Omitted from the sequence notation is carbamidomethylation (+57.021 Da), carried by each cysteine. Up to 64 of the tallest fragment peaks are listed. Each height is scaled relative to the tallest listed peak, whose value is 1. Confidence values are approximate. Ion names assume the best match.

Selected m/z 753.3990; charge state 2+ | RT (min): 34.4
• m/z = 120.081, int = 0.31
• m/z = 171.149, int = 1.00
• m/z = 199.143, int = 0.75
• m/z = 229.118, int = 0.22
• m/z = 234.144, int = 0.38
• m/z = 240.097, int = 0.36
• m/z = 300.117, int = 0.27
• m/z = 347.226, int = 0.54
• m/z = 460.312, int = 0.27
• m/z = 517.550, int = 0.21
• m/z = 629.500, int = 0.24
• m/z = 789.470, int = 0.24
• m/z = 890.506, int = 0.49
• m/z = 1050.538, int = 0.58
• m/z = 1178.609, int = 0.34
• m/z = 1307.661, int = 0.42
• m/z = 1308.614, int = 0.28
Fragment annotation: 171.149 -> a2, 199.143 -> b2, 229.118 -> int VE, 234.144 -> y2, 347.226 -> y3, 460.312 -> y4, 789.470 -> y7, 890.506 -> y8, 1050.538 -> y9, 1178.609 -> y10, 1307.661 -> y11
Proposed peptide: VVEQCTSEIILSK
Est. probability: 99%
PTMs: only the fixed ones
Formula: C64H112N16O23S
Mass error: +1.8 ppm
Matched intensity: 76%
Backbone bonds with an ion: 8 of 12
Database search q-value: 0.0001
Taxon: Caenorhabditis elegans

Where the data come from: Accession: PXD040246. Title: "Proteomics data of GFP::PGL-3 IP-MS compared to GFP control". The sample derives from Caenorhabditis elegans. Recorded for this sample: material: embryos; treatment: heat stress (26 °C); extract: GFP-Trap immunoprecipitation. Peptides were produced with trypsin as the protease. Recorded with HCD fragmentation (instrument: Orbitrap Exploris 480).